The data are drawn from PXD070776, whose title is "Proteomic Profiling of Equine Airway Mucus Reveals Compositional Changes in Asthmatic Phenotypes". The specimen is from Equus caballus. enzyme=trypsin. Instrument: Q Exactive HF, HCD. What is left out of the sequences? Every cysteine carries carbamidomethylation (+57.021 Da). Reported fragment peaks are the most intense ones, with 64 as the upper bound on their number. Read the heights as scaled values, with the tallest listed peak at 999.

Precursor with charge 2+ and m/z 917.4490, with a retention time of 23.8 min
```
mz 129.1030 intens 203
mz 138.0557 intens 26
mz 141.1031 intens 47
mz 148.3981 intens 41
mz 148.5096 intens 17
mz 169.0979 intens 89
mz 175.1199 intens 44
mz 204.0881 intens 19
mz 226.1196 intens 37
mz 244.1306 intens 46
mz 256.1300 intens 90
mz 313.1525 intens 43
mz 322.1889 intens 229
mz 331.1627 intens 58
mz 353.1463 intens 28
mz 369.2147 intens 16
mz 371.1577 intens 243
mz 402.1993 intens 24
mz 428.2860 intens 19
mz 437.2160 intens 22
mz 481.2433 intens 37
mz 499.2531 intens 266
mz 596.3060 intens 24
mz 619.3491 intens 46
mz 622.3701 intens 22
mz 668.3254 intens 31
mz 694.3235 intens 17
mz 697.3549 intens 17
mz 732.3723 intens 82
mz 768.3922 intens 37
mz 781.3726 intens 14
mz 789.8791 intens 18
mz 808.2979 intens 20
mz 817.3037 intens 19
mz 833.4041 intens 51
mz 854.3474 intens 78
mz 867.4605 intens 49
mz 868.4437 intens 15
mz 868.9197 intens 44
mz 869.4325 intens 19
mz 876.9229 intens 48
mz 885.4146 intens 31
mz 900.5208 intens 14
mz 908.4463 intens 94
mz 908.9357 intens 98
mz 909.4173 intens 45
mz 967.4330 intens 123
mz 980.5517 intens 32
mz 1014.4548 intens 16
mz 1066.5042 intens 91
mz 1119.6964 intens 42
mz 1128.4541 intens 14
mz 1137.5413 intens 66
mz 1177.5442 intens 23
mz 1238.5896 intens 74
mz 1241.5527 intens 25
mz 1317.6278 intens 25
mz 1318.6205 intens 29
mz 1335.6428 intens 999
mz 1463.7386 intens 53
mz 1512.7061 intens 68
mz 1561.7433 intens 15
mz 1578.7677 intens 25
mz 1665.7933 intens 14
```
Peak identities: y1 (175.1199), y2 (322.1889), y3 (437.2160), y5 (694.3235), y6 (854.3474), y7 (967.4330), y8 (1066.5042), y9 (1137.5413), y10 (1238.5896), y11 (1335.6428), y11++ (668.3254), y12 (1463.7386), y12++ (732.3723), y13 (1578.7677), y13++ (789.8791), y14 (1665.7933), y14++ (833.4041), y15++ (868.9197), b2 (169.0979), b3 (256.1300), b4 (371.1577), b5 (499.2531), b6 (596.3060), b7 (697.3549), b8 (768.3922), b9 (867.4605), b10 (980.5517), b14 (1512.7061), y11-H2O (1317.6278), y11-NH3 (1318.6205), y13-NH3 (1561.7433), y13-NH3++ (781.3726), b4-H2O (353.1463), b5-H2O (481.2433), a2 (141.1031), precursor-H2O++ (908.4463), precursor-NH3++ (908.9357), internal-DK (244.1306), internal-SDK-H2O (313.1525), internal-SDK (331.1627), internal-PTAV (369.2147), internal-ASDK (402.1993)
Sequence: PASDKPTAVICQEDFR (near certain)
Modified residues: only the fixed ones; Precursor mass error: +5.9 ppm; Bond coverage: 14 of 15; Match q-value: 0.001; Precursor neutral mass: 1832.883 Da; Residues the ladder does not order: Q12-E13